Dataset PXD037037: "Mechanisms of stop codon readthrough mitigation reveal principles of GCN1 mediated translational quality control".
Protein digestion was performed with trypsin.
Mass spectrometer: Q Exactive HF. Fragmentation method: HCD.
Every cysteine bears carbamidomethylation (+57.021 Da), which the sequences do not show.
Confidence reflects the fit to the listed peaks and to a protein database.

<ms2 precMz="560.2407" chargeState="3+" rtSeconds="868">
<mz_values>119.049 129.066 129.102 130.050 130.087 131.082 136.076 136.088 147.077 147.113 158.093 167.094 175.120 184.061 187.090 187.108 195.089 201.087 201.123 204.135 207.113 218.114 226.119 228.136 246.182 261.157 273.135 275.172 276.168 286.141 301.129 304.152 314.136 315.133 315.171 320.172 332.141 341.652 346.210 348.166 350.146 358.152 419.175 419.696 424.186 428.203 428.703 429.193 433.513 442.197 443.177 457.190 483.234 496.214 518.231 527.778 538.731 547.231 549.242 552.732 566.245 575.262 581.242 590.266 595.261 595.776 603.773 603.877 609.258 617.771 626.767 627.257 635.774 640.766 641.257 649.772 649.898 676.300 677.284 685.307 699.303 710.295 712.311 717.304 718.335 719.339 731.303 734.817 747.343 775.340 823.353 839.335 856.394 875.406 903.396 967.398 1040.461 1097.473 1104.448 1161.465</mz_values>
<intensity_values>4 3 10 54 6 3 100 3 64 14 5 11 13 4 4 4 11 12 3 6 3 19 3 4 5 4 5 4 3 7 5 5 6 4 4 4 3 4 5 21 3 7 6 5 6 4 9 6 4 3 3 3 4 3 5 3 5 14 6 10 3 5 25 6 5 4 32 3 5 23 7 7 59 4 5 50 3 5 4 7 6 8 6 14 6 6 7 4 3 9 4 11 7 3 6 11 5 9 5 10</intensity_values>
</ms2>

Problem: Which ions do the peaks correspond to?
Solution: y1+ = 147.077, y2+ = 218.114, y4+ = 518.231, y5+ = 575.262, y6+ = 712.311, b3+ = 419.175, b4+ = 547.231, b5+ = 710.295, b6+ = 839.335, b7+ = 967.398, b8+ = 1104.448, b8++ = 552.732, b9+ = 1161.465, b9++ = 581.242, b10++ = 649.772, b11++ = 731.303, y1-H2O+ = 129.066, y1-NH3+ = 130.050, y2-NH3+ = 201.087, y7-NH3+ = 823.353, b4-CH4SO+ = 483.234, b6-CH4SO+ = 775.340, b7-CH4SO+ = 903.396, b8-CH4SO+ = 1040.461, b9-CH4SO+ = 1097.473, b10-H2O++ = 640.766, b10-NH3++ = 641.257, int. HG-CO = 167.094, int. HG = 195.089, int. HY-CO = 273.135, int. HY = 301.129, int. GHY = 358.152, immonium Y = 136.076

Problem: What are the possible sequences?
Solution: M[+15.9949]RDQYEQHGHYAQ, probability 99%